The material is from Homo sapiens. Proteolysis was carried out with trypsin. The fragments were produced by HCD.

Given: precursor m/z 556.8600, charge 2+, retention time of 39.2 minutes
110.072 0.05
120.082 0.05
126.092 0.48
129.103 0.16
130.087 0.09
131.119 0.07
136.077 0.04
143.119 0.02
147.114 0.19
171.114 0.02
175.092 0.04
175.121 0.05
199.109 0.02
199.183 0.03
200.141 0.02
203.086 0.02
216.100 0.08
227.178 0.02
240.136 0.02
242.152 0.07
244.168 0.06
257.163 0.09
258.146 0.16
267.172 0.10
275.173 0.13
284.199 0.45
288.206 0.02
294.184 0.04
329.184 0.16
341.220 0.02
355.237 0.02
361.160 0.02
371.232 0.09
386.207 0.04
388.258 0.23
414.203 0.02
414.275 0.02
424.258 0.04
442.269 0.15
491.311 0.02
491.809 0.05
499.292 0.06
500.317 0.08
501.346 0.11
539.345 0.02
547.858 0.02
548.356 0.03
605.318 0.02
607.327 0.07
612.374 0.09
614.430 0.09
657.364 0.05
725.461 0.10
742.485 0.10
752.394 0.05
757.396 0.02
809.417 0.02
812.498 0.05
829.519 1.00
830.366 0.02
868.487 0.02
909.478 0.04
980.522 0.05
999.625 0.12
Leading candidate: [Acetyl]-LKSQLLLQK
Conf.: moderate
Not ruled out: LK[Acetyl]SQLLLQK [very low]
Taxon: Homo sapiens
Fragment ions under the best match:
147.11 y1
275.17 y2
388.26 y3
501.35 y4
614.43 y5
742.49 y6
829.52 y7
284.20 b2
371.23 b3
499.29 b4
612.37 b5
725.46 b6
129.10 y1-H2O
130.09 y1-NH3
257.16 y2-H2O
258.15 y2-NH3
812.50 y7-NH3
267.17 b2-NH3
547.86 precursor-H2O^2+
199.18 internal-LL-CO
216.10 internal-SQ
227.18 internal-LL
242.15 internal-QL
329.18 internal-SQL
355.24 internal-QLL
442.27 internal-SQLL